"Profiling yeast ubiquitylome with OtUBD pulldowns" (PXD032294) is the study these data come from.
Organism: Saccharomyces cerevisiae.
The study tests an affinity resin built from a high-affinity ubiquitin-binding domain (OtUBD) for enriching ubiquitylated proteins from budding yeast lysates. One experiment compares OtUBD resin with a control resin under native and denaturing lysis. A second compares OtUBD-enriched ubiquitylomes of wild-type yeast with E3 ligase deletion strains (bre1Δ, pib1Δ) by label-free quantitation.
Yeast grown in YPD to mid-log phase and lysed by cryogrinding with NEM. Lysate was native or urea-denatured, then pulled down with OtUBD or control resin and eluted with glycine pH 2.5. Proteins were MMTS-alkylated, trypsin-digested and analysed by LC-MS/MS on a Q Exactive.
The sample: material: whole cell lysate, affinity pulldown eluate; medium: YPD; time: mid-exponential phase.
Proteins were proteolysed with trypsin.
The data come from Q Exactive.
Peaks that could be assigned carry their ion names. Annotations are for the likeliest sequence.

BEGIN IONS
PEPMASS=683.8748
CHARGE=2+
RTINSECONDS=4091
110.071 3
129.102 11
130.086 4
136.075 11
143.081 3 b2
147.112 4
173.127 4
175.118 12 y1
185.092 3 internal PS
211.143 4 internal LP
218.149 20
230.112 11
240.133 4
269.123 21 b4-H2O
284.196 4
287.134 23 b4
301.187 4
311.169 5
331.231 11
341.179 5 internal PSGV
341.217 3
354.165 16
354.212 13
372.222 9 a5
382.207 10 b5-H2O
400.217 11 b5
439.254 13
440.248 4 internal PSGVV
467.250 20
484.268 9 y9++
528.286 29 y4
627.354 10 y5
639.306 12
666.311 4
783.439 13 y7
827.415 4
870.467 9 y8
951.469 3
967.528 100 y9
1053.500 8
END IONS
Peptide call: AAGSLPSGVVPQQR (prob. 99%)
PTMs: none | Molecular formula: C58H99N19O19 | Error: -1.0 ppm | Protein: Protein BCH2 (BCH2, P36122) | Residues: 18-31